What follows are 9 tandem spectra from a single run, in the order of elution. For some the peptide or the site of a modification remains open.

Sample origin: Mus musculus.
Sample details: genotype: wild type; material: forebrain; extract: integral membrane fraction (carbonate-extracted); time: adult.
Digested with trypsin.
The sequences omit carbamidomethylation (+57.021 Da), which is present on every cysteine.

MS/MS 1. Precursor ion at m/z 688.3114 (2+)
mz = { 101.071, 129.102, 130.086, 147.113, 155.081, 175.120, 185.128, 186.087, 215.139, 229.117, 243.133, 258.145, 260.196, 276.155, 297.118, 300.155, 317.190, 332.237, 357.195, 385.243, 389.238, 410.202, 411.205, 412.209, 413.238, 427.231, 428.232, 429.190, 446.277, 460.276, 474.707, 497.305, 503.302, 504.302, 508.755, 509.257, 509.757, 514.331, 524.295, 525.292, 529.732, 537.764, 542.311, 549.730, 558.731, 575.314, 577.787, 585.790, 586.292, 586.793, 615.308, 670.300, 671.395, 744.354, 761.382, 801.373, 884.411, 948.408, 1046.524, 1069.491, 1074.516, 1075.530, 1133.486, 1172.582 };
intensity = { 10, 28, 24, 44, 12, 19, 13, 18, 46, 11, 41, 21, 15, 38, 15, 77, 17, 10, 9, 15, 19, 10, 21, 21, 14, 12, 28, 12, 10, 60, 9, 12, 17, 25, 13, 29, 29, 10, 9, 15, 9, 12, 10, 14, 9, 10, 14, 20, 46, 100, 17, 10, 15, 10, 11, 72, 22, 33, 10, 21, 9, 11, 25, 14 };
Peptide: LEGQM(ox)GED(-h2o)GNSIK, probability 55% / LEGQM(ox)GEDGNS(-h2o)IK, probability 30% / something else, probability 15%
Same sequence; the site is what is uncertain.
Fragment assignments (best match): 147.11 y(1), 260.20 y(2), 615.31 y(6), 744.35 y(7), 801.37 y(8), 948.41 y(9), 474.71 y(9)^2+, 1133.49 y(11), 243.13 b(2), 300.16 b(3), 129.10 y(1)-H2O, 130.09 y(1)-NH3, 884.41 y(9)-CH4SO, 529.73 y(10)-H2O^2+, 1069.49 y(11)-CH4SO, 558.73 y(11)-NH3^2+, 410.20 b(4)-H2O, 215.14 a(2), 101.07 Q immonium

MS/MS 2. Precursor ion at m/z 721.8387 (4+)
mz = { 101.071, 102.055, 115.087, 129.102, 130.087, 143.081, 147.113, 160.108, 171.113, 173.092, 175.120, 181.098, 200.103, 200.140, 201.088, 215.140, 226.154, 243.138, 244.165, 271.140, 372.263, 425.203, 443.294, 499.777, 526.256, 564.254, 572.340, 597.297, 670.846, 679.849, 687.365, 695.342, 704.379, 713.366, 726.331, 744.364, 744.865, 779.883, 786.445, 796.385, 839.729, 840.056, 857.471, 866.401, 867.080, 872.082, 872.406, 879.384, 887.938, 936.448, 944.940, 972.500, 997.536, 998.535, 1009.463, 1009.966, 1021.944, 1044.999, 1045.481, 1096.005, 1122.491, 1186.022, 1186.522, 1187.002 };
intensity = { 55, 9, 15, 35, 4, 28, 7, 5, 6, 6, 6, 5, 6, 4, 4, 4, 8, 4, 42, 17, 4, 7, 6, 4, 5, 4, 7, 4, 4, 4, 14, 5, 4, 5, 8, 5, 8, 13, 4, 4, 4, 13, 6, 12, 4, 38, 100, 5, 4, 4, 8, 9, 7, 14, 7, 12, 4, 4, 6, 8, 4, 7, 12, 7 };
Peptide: AAQPPTETAES(fo)SQAEEEKDAVDEAKPK, probability 45% / AAQPPTETAESS(fo)QAEEEKDAVDEAKPK, probability 45%
Same sequence; the site is what is uncertain.
Fragment assignments (best match): 147.11 y(1), 244.17 y(2), 372.26 y(3), 443.29 y(4), 572.34 y(5), 687.37 y(6), 786.45 y(7), 857.47 y(8), 972.50 y(9), 679.85 y(12)^2+, 744.36 y(13)^2+, 779.88 y(14)^2+, 944.94 y(17)^2+, 1009.46 y(18)^2+, 839.73 y(23)^3+, 872.08 y(24)^3+, 143.08 b(2), 271.14 b(3), 695.34 b(7), 796.39 b(8), 129.10 y(1)-H2O, 130.09 y(1)-NH3, 226.15 y(2)-H2O, 670.85 y(12)-H2O^2+, 115.09 a(2), 425.20 PPTE internal, 101.07 Q immonium, 102.06 E immonium, 744.87 y(13)^2+ 13C, 1009.97 y(18)^2+ 13C

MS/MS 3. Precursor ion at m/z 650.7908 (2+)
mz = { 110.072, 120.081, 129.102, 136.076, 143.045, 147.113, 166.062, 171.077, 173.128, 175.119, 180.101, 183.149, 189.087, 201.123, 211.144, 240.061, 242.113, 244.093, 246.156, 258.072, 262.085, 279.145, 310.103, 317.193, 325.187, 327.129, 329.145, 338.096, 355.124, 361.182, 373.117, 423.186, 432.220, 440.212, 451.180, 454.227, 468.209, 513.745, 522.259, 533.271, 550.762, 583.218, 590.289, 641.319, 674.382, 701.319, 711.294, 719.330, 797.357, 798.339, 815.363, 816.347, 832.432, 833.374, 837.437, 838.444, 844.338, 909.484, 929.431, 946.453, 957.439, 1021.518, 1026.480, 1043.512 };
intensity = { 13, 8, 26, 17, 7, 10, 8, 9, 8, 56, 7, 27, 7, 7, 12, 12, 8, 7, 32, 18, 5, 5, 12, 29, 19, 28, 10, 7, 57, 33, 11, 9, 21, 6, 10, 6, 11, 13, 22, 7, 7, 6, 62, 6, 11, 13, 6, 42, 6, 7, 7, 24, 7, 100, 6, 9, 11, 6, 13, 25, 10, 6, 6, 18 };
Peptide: (fo)-DNPLNEGTDAAR, probability 90%
Fragment assignments: 175.12 y(1), 246.16 y(2), 317.19 y(3), 432.22 y(4), 533.27 y(5), 590.29 y(6), 719.33 y(7), 833.37 y(8), 946.45 y(9), 1043.51 y(10), 522.26 y(10)^2+, 258.07 b(2), 355.12 b(3), 468.21 b(4), 711.29 b(6), 701.32 y(7)-H2O, 815.36 y(8)-H2O, 816.35 y(8)-NH3, 929.43 y(9)-NH3, 1026.48 y(10)-NH3, 513.75 y(10)-NH3^2+, 240.06 b(2)-H2O, 338.10 b(3)-NH3, 451.18 b(4)-NH3, 327.13 a(3), 440.21 a(4), 183.15 PL-CO internal, 211.14 PL internal, 244.09 NE internal, 325.19 NPL internal, 454.23 PLNE internal

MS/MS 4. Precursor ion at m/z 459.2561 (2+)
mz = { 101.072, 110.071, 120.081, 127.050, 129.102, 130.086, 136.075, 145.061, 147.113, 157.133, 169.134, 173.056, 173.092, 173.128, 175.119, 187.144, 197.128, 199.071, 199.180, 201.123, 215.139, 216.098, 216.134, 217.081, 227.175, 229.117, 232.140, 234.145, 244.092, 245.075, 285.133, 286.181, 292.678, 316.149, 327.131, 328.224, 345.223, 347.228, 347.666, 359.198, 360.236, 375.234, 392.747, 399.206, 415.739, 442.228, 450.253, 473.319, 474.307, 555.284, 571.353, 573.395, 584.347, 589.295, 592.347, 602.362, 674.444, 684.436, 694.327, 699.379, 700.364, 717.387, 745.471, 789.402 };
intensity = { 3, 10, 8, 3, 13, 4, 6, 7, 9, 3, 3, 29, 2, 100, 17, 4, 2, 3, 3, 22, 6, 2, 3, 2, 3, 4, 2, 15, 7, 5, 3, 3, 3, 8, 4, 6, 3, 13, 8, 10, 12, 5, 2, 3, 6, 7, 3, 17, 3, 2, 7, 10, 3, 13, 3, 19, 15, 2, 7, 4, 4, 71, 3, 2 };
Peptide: TVS(fo)ELRGK, probability 85% / something else, probability 15%
Fragment assignments: 147.11 y(1), 360.24 y(3), 473.32 y(4), 602.36 y(5), 717.39 y(6), 359.20 y(6)^2+, 201.12 b(2), 316.15 b(3), 129.10 y(1)-H2O, 130.09 y(1)-NH3, 584.35 y(5)-H2O, 292.68 y(5)-H2O^2+, 699.38 y(6)-H2O, 700.36 y(6)-NH3, 173.13 a(2), 450.25 precursor-H2O^2+, 217.08 S(fo)E-CO internal, 245.08 S(fo)E internal

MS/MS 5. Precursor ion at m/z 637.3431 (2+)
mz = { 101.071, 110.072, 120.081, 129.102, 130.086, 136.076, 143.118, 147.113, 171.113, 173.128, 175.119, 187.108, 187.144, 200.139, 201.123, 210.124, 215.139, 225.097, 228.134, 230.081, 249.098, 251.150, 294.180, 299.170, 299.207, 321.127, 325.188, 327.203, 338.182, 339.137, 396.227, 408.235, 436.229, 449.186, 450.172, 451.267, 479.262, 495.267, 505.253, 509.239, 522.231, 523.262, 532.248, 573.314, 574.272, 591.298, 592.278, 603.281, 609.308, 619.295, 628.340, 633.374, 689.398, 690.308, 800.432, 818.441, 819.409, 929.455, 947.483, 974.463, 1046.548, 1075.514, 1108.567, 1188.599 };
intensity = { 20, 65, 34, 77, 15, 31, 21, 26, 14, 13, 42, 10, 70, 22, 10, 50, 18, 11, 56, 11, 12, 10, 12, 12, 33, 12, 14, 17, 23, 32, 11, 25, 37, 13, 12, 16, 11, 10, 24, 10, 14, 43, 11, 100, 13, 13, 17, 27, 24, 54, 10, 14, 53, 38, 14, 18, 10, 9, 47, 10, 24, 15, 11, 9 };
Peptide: K(fo)AVEEPLNAFK, probability 90%
Fragment assignments: 147.11 y(1), 294.18 y(2), 479.26 y(4), 689.40 y(6), 818.44 y(7), 947.48 y(8), 1046.55 y(9), 228.13 b(2), 327.20 b(3), 130.09 y(1)-NH3, 800.43 y(7)-H2O, 210.12 b(2)-H2O, 129.10 a(1), 200.14 a(2), 299.21 a(3), 628.34 precursor-H2O^2+, 299.17 LNA internal, 325.19 PLN internal, 396.23 PLNA internal, 120.08 F immonium

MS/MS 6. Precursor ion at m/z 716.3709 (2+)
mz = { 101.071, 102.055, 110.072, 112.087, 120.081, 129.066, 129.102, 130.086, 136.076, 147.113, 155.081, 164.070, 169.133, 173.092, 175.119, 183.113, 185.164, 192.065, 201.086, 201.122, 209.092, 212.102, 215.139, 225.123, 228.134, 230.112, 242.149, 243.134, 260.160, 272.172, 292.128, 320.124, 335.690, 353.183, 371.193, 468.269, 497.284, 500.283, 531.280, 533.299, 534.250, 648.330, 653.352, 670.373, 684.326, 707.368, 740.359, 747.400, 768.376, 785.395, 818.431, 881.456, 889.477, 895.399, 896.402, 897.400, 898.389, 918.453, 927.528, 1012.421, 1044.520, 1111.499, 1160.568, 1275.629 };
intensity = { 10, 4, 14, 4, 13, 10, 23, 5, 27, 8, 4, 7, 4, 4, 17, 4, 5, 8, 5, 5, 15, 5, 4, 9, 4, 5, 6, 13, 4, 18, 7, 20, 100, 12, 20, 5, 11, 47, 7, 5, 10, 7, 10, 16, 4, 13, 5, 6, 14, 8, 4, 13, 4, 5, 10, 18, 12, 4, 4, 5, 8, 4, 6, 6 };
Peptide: (fo)-LTQYIDGQGRPR, probability 85% / something else, probability 15%
Fragment assignments: 175.12 y(1), 272.17 y(2), 670.37 y(6), 335.69 y(6)^2+, 785.40 y(7), 531.28 y(9)^2+, 243.13 b(2), 371.19 b(3), 534.25 b(4), 1160.57 b(10), 468.27 y(4)-NH3, 653.35 y(6)-NH3, 768.38 y(7)-NH3, 881.46 y(8)-NH3, 1044.52 y(9)-NH3, 225.12 b(2)-H2O, 353.18 b(3)-H2O, 215.14 a(2), 707.37 precursor-H2O^2+, 212.10 TQ-H2O internal, 230.11 TQ internal, 292.13 QY internal, 101.07 Q immonium, 112.09 R-NH3 immonium, 136.08 Y immonium

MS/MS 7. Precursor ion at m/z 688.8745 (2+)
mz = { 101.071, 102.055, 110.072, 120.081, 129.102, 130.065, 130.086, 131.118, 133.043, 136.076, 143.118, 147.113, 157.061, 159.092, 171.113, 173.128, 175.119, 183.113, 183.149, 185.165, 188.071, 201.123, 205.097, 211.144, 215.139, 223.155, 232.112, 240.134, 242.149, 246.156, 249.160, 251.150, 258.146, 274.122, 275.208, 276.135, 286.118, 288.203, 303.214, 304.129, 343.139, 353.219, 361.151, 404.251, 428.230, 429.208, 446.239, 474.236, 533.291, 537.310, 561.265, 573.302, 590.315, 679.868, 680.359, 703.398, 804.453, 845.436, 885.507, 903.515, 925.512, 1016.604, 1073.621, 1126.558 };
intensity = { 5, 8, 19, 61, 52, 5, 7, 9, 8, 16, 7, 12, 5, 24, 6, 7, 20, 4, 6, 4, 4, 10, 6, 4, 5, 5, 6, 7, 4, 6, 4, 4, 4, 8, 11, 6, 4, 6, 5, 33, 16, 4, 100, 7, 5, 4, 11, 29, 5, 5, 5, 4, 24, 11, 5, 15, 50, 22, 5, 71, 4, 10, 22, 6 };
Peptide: (fo)-QFGIVTIGEEKK, probability 90%
Fragment assignments: 147.11 y(1), 275.21 y(2), 404.25 y(3), 533.29 y(4), 590.32 y(5), 703.40 y(6), 804.45 y(7), 903.52 y(8), 1016.60 y(9), 1073.62 y(10), 537.31 y(10)^2+, 157.06 b(1), 304.13 b(2), 361.15 b(3), 474.24 b(4), 573.30 b(5), 129.10 y(1)-H2O, 130.09 y(1)-NH3, 885.51 y(8)-H2O, 286.12 b(2)-H2O, 343.14 b(3)-H2O, 276.14 a(2), 446.24 a(4), 679.87 precursor-H2O^2+, 680.36 precursor-NH3^2+, 143.12 GI-CO internal, 171.11 GI internal, 173.13 VT-CO internal, 183.11 VT-H2O internal, 201.12 VT internal, 205.10 FG internal, 215.14 TI internal, 240.13 EK-H2O internal, 258.15 EK internal, 101.07 Q immonium, 102.06 E immonium, 120.08 F immonium

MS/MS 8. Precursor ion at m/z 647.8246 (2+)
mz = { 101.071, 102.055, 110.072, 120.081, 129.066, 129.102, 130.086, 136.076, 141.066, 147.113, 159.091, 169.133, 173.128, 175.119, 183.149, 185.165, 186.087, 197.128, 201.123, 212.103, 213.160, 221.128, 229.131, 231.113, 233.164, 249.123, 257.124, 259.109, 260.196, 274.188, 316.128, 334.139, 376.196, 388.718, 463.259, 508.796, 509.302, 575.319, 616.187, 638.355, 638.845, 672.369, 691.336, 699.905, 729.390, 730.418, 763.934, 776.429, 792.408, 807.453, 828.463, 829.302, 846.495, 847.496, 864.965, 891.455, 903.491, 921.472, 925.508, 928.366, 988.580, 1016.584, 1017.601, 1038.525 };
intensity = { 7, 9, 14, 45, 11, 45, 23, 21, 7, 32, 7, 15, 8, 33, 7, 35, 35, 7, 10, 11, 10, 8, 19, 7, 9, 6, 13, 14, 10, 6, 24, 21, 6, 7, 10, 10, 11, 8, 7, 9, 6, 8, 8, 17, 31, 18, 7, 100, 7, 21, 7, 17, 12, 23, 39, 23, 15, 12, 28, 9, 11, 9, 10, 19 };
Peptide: AGGAFDPYT(fo)LVR, probability 85% / something else, probability 15%
Fragment assignments: 175.12 y(1), 274.19 y(2), 776.43 y(6), 388.72 y(6)^2+, 891.46 y(7), 1038.53 y(8), 129.07 b(2), 186.09 b(3), 257.12 b(4), 101.07 a(2), 229.13 a(4), 334.14 AFD internal, 120.08 F immonium, 136.08 Y immonium

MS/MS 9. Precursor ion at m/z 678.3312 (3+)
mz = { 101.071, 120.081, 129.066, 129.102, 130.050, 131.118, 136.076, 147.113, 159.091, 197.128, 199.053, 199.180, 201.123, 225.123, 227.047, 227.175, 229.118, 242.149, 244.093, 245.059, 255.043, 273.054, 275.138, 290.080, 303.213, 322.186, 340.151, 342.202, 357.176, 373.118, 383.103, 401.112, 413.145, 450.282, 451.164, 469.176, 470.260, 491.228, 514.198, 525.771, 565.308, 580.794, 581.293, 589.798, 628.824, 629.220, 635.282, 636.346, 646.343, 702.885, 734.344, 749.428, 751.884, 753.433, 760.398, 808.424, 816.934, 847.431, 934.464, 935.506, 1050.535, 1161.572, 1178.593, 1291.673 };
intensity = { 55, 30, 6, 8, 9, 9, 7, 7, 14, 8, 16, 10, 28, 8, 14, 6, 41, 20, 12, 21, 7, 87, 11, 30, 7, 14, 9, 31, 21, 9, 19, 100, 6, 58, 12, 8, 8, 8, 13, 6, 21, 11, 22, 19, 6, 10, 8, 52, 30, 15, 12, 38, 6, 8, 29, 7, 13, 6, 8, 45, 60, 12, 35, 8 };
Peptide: CEQ(-nh3)LDLLQDWLADFRK, probability 70% / something else, probability 30%
Fragment assignments: 147.11 y(1), 303.21 y(2), 450.28 y(3), 565.31 y(4), 636.35 y(5), 749.43 y(6), 935.51 y(7), 1050.54 y(8), 525.77 y(8)^2+, 1178.59 y(9), 589.80 y(9)^2+, 1291.67 y(10), 646.34 y(10)^2+, 702.89 y(11)^2+, 760.40 y(12)^2+, 816.93 y(13)^2+, 290.08 b(2), 401.11 b(3), 514.20 b(4), 629.22 b(5), 129.10 y(1)-H2O, 1161.57 y(9)-NH3, 580.79 y(9)-H2O^2+, 581.29 y(9)-NH3^2+, 751.88 y(12)-NH3^2+, 808.42 y(13)-NH3^2+, 383.10 b(3)-H2O, 373.12 a(3), 197.13 Q(-nh3)L-CO internal, 199.18 LL-CO internal, 201.12 LD-CO internal, 225.12 Q(-nh3)L internal, 227.18 LL internal, 229.12 LD internal, 242.15 LQ internal, 244.09 QD internal, 340.15 Q(-nh3)LD internal, 342.20 LDL internal, 357.18 LQD internal, 470.26 DLLQ internal, 101.07 Q immonium, 120.08 F immonium, 159.09 W immonium